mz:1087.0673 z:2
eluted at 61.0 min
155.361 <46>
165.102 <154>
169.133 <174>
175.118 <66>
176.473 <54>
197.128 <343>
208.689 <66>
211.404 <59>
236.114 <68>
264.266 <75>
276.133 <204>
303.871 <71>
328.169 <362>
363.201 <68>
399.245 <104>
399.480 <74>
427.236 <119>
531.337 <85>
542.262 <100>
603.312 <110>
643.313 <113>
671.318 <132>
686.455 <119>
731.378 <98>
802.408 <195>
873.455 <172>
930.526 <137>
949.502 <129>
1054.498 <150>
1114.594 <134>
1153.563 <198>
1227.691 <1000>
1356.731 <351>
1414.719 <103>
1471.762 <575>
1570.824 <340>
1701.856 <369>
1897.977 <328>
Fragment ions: {"y1": 175.118, "y6": 686.455, "y8": 930.526, "y11": 1227.691, "y12": 1356.731, "y13": 1471.762, "y14": 1570.824, "y15": 1701.856, "y17": 1897.977, "y17++": 949.502, "b2": 276.133, "internal PV-CO": 169.133, "internal PV": 197.128, "internal PVM": 328.169, "internal PVMV": 427.236, "internal PVMVD": 542.262}
Proposed sequence: FQPVMVDEPTVEDTIAILR [firm, 99%]
PTMs: none | Chemical formula: C97H157N23O31S | Mass error: +2.9 ppm | Share of listed intensity explained: 67% | Cleavages seen: 9 of 18 | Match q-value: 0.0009 | Source protein: Chaperone protein ClpB (clpB, E6MFS1) | Protein positions: 338-356 | Stretches of unproven order: F1-Q2, P3-V4, P9-V11, E12-D13, T14-L18

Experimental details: Species in the dataset: Anaerostipes caccae and Pseudoramibacter alactolyticus. Peptides were produced with trypsin as the protease. Acquisition: HCD on Q Exactive.